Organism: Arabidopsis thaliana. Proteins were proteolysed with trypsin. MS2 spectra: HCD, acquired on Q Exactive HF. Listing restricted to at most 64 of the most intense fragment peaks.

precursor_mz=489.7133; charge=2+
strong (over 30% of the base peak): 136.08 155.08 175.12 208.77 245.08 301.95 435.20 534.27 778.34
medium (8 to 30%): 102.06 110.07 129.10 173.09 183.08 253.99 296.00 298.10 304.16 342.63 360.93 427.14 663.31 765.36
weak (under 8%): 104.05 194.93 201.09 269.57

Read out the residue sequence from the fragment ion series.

The precursor m/z of 489.7133 at charge 2+ translates to a neutral mass of 977.412 Da.

y series, reading in from the C-terminus, initial value water plus a proton (19.018):
y1 175.12: +156.10 = R
y2 304.16: +129.04 = E
y3 435.20: +131.04 = M
y4 534.27: +99.07 = V
y5 663.31: +129.04 = E
y6 778.34: +115.03 = D
Final y -> MH+: 200.08 = perhaps A + E (order unknown)

These steps get as far as [200.08]DEVMER, leaving the gaps open.

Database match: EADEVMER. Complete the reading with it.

EA accounts for the 200.08 gap (calc. 200.080).
Peptide mass: 977.412 Da (calculated).

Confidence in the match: very high, 99%
Peak annotations: 435.20: y3, 534.27: y4, 245.08: internal DE, 175.12: y1, 778.34: y6, 173.09: a2, 304.16: y2, 298.10: b3-H2O, 183.08: b2-H2O, 102.06: a1, 663.31: y5, 427.14: b4-H2O, 201.09: b2, 104.05: Imm-M